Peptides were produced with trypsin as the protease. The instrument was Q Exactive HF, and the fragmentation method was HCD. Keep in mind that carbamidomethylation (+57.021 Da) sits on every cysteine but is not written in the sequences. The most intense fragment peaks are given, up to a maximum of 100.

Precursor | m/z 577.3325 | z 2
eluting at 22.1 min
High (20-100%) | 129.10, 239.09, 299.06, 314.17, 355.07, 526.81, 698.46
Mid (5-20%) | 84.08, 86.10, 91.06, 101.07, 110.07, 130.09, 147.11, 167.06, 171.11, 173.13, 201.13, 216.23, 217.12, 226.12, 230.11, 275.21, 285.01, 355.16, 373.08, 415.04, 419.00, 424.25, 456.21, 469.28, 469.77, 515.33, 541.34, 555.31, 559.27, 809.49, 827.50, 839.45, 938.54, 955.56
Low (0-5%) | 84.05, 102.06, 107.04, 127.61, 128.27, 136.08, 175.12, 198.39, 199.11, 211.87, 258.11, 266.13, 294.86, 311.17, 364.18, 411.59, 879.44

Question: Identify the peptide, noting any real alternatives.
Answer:
- TPQEPGGVLKK (prob. 0.99)

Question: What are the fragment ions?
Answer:
ion	m/z
y7	698.46
y1-H2O	129.10
y10 2+	526.81
a2	171.11
b4	456.21
y1	147.11
imm. Q	101.07
y9-H2O 2+	469.28
y8	827.50
y9-NH3 2+	469.77
imm. K-NH3	84.08
int PQE	355.16
y9	955.56
imm. L/I	86.10
y9-NH3	938.54
y1-NH3	130.09
y8-H2O	809.49
y2	275.21
imm. E	102.06
b2	199.11
imm. E-H2O	84.05
int PGGV	311.17

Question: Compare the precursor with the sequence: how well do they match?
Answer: A theoretical m/z of 577.3324 puts the error at +0.2 ppm.

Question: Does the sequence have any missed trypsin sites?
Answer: Yes: after K10 (1 in all).

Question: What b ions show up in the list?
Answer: b2 and b4.

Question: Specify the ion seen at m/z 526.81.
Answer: You are looking at y10 2+ at m/z 526.81, which corresponds to the last 10 residues (PQEPGGVLKK), charge 2+.